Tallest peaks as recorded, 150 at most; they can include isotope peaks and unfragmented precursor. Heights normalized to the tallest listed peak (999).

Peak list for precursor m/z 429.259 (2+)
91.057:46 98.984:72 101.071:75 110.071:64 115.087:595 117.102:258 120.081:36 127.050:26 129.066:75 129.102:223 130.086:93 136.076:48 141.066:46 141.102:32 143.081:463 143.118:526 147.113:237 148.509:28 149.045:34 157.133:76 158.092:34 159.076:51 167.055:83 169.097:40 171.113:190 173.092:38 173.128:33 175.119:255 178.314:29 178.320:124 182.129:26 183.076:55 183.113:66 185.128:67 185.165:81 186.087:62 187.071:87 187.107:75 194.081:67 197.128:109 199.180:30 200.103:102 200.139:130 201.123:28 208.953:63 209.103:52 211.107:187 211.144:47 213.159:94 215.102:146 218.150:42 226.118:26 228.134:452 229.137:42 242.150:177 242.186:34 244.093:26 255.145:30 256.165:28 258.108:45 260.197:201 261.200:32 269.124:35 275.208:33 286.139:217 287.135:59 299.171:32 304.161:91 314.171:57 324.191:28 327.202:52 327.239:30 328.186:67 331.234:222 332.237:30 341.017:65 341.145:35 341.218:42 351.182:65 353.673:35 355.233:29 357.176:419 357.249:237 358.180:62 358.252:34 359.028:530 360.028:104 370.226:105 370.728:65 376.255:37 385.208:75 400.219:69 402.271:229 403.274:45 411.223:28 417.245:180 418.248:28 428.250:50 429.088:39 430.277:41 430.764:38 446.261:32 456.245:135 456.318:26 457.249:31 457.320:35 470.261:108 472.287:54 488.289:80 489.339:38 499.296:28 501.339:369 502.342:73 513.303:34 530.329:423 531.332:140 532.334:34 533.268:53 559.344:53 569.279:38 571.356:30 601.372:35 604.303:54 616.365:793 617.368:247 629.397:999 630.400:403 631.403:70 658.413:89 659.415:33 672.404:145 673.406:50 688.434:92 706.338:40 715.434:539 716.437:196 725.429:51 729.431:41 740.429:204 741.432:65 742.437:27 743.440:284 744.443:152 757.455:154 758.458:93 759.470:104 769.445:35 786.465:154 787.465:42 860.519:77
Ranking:
1) AAVDVAALK [99%]
Explained intensity: 35%
Bond coverage: 8 of 8
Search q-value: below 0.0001
Neutral mass: 856.503 Da
Order taken from the database: none
Fragment ions:
616.365  y6
115.087  a2
715.434  y7
143.081  b2
357.176  b4
501.339  y5
617.368  y6 isotope
147.113  y1
402.271  y4
129.102  y1-H2O
331.234  y3
286.139  internal AVD
260.197  y2
716.437  y7 isotope
242.150  b3
786.465  y8
456.245  b5
130.086  y1-NH3
385.208  internal AVDV
502.342  y5 isotope
358.180  b4 isotope
314.171  internal VDV
428.250  a5
403.274  y4 isotope
787.465  y8 isotope
769.445  y8-NH3
242.186  y2-H2O
261.200  y2 isotope
457.249  b5 isotope
332.237  y3 isotope
355.233  internal VAAL
256.165  internal AAL

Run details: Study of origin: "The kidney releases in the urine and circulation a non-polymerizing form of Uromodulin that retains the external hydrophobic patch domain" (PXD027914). Digested with trypsin. Fragmentation type: HCD.